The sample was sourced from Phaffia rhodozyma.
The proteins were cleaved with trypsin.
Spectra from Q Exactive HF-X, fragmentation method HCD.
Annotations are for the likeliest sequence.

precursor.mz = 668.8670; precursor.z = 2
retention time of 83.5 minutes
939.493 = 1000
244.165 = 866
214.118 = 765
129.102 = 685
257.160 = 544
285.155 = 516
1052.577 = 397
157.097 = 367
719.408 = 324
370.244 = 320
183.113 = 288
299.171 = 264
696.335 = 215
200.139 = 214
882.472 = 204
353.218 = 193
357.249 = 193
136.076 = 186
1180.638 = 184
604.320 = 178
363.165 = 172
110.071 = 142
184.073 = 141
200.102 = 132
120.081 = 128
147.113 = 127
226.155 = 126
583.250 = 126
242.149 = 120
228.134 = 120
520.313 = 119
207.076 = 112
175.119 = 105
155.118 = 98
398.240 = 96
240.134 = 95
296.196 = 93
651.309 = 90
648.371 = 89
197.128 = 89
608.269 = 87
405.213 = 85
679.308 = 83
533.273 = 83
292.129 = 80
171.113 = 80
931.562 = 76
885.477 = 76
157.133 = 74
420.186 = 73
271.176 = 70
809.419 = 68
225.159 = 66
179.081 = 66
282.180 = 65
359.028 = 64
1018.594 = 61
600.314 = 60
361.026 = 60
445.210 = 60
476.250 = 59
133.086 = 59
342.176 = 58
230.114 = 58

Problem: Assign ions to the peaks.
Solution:
ion	m/z
y1	147.113
y2	244.165
y3	357.249
y4	520.313
y5	648.371
y6	719.408
y7	882.472
y8	939.493
y9	1052.577
y11	1180.638
b2	157.097
b3	214.118
b4	285.155
b5	398.240
y2-H2O	226.155
b7-H2O	600.314
a2	129.102
a4	257.160
a5	370.244
internal-LG	171.113
internal-AQ	200.102
internal-VGA	228.134
internal-GAL	242.149
internal-QY	292.129
internal-GALG	299.171
internal-YAQ	363.165
internal-QYL	405.213
internal-GYAQ	420.186
internal-AQYL	476.250
immonium Y	136.076

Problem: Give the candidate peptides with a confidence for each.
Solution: GVGALGYAQYLPK
ID confidence: high